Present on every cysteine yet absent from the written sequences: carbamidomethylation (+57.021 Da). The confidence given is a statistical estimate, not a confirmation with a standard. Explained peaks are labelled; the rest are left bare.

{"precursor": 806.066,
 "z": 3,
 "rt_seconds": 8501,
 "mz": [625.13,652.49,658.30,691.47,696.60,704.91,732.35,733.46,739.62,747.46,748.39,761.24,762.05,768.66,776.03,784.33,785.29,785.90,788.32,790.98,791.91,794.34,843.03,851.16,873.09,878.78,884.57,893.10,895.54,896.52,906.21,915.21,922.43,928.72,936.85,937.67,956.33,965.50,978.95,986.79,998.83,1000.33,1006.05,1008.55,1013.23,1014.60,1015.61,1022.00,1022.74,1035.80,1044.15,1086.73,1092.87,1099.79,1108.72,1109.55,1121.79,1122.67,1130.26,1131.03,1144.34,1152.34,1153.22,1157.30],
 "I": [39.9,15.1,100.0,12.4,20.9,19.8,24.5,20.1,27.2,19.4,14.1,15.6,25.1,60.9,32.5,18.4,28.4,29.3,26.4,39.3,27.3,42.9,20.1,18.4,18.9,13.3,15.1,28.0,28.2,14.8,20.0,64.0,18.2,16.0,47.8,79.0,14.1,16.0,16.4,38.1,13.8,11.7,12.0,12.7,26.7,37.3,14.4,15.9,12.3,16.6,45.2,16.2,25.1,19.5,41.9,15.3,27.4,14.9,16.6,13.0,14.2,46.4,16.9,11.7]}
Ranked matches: not identified
Neutral mass: 2415.176 Da

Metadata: The sample material stems from Rattus norvegicus. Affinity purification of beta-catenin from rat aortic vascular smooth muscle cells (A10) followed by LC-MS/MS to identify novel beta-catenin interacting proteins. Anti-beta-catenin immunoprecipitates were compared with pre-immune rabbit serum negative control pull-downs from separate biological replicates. Recorded for this sample: strain: A10 (ATCC CRL-1476); material: aortic vascular smooth muscle cells; medium: high glucose DMEM with 10% fetal bovine serum; treatment: rabbit serum control pull-down; extract: immunoprecipitate eluate. Enzyme used for proteolysis: trypsin. Fragmentation was carried out by CID, with LTQ Orbitrap Elite as the instrument. Low-resolution MS/MS; allow 0.5 m/z on fragment masses.